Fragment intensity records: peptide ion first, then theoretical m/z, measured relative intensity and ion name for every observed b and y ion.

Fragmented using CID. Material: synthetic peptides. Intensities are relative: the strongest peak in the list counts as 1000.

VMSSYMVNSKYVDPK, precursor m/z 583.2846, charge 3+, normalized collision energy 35
231.116, 60 b2
244.166, 190 y2
318.148, 10 b3
475.751, 20 y8^2
525.285, 10 y9^2
564.265, 10 b10^2
568.244, 20 b5
645.797, 10 b11^2
672.337, 40 y11^2
695.331, 20 b12^2
715.853, 60 y12^2
752.844, 320 b13^2
759.369, 1000 y13^2
824.889, 80 y14^2

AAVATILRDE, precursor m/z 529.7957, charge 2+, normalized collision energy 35
242.150, 295 b3
263.087, 534 y2
313.187, 273 b4
323.182, 23 y5^2
373.706, 45 y6^2
398.756, 284 b8^2
409.224, 45 y7^2
414.235, 295 b5
419.188, 886 y3
456.269, 273 b9^2
458.759, 455 y8^2
494.277, 284 y9^2
640.403, 455 b7
645.357, 523 y5
746.404, 591 y6
796.504, 1000 b8
817.441, 682 y7
911.531, 205 b9
916.510, 148 y8

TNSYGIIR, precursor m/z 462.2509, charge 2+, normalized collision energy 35
175.119, 150 y1
216.098, 490 b2
288.203, 240 y2
303.130, 130 b3
311.190, 20 y5^2
354.706, 30 y6^2
401.287, 80 y3
411.727, 30 y7^2
458.309, 140 y4
523.215, 20 b5
621.372, 340 y5
636.299, 80 b6
708.404, 1000 y6
749.383, 40 b7
822.447, 20 y7

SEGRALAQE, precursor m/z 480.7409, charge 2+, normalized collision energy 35
148.060, 140 y1
215.606, 20 b4^2
217.082, 280 b2
251.124, 20 b5^2
274.103, 20 b3
276.119, 280 y2
307.666, 50 b6^2
343.185, 120 b7^2
344.193, 90 y6^2
347.156, 460 y3
372.704, 130 y7^2
407.214, 960 b8^2
430.204, 220 b4
437.225, 280 y8^2
460.240, 380 y4
501.242, 120 b5
531.277, 60 y5
614.326, 1000 b6
685.363, 830 b7
687.378, 40 y6
744.400, 520 y7
813.421, 730 b8

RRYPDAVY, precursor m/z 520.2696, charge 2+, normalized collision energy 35
182.081, 20 y1
313.210, 20 b2
344.680, 1000 b5^2
380.198, 100 b6^2
429.733, 160 b7^2
467.214, 10 y4
476.273, 20 b3
564.266, 20 y5
727.330, 10 y6

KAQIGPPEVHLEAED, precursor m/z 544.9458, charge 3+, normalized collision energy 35
334.124, 10 y3
498.303, 10 b5
650.356, 150 b12^2
685.875, 180 b13^2
750.396, 1000 b14^2